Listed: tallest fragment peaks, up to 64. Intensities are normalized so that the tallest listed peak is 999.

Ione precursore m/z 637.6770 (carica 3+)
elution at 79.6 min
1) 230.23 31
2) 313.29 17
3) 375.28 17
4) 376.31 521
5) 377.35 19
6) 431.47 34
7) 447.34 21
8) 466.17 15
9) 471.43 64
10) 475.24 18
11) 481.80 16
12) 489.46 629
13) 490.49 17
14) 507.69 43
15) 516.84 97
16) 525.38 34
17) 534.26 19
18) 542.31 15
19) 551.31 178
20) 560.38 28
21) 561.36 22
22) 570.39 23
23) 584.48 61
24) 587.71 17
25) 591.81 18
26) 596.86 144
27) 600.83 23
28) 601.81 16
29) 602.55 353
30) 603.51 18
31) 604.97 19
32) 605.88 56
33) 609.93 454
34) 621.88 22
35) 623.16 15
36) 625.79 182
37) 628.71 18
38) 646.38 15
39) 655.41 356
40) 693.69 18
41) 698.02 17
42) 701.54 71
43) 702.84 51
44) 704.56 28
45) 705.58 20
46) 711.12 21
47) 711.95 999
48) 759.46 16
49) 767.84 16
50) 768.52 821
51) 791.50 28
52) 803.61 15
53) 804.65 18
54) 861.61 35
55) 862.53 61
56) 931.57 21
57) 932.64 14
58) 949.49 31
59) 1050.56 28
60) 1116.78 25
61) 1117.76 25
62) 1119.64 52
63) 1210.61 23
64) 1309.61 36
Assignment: [TMT6plex]-TEDSEASTC[Carbamidomethyl]VIIK[TMT6plex]
P(correct): 0.99
Chemical formula: C75[13C]8H141N17[15N]2O29S
Theoretical neutral mass: 1910.0072 Da
Intensity explained: 76%
Cleavages seen: 9 of 12
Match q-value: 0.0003
Source protein: Prolyl endopeptidase-like (PREPL, Q4J6C6)
Residues: 176-188
Species: Homo sapiens
Neutral mass: 1910.009 Da
Assigned peaks: 376.31 y1, 489.46 y2, 602.55 y3, 701.54 y4, 861.61 y5, 431.47 y5++, 525.38 y7++, 625.79 y9++, 791.50 b5, 862.53 b6, 949.49 b7, 1050.56 b8, 1210.61 b9, 605.88 b9++, 1309.61 b10, 655.41 b10++, 711.95 b11++, 768.52 b12++, 471.43 y2-H2O, 584.48 y3-H2O, 931.57 b7-H2O, 596.86 b9-H2O++, 702.84 b11-H2O++, 377.35 y1 iso1, 490.49 y2 iso1, 603.51 y3 iso1, 932.64 b7-H2O iso1

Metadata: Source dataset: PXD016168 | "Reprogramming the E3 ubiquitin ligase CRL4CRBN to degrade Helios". The sample was sourced from Homo sapiens. Sample conditions: run type: fraction series; strain: Jurkat; material: cells; health: T-cell acute lymphoblastic leukemia cell line; time: 4 hours; tmt channels: vehicle (DMSO) x3, ALV1 1 µM, ALV2 1 µM; fraction: 13. Proteolysis was carried out with trypsin. Instrument used: Orbitrap Fusion Lumos. Fragmentation used: CID. Low-resolution MS/MS; allow 0.5 m/z on fragment masses.